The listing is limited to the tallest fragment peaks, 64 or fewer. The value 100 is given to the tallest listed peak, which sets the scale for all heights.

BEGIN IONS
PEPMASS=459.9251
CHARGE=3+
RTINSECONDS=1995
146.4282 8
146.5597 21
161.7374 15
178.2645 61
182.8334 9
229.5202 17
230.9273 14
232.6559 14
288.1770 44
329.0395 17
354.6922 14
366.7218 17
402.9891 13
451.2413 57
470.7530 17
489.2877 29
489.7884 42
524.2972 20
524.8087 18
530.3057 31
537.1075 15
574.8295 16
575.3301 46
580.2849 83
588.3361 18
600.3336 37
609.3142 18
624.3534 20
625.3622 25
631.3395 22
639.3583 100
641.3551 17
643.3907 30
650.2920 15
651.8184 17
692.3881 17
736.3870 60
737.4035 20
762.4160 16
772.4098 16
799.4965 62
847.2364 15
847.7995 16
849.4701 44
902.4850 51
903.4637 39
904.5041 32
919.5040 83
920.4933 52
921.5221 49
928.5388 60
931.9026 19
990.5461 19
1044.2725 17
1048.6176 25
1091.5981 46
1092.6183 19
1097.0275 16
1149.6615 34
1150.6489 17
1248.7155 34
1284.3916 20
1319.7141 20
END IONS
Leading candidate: NRYERLKATQV
How sure: 99%
Mods: none
Elemental formula: C59H100N20O18
Calculated mass: 1376.7524 Da
Explained intensity: 43%
Bonds covered: 10 of 10
Organism: Homo sapiens
Observed mass: 1376.753 Da
Residues the ladder does not order: none
Peak labels: c2 = 288.1770, c3 = 451.2413, c7(2+) = 489.2877, c8(2+) = 524.8087, z5 = 530.3057, c9(2+) = 575.3301, c4 = 580.2849, z10(2+) = 624.3534, c10(2+) = 639.3583, z6 = 643.3907, c5 = 736.3870, z7 = 799.4965, c6 = 849.4701, z8 = 928.5388, z9 = 1091.5981, c9 = 1149.6615, z10+H = 1248.7155

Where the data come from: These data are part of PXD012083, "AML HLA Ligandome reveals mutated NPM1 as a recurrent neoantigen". This one is from Homo sapiens. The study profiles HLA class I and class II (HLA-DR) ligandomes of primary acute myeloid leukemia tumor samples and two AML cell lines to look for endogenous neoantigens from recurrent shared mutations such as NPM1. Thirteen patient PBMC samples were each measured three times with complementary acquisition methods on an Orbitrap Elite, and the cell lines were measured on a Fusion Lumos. Recorded for this sample: clinical group: acute myeloid leukemia; extract: HLA-bound peptides (immunoprecipitation). Digestion protocol: none (no protease). Precursor fragmentation: EThcD.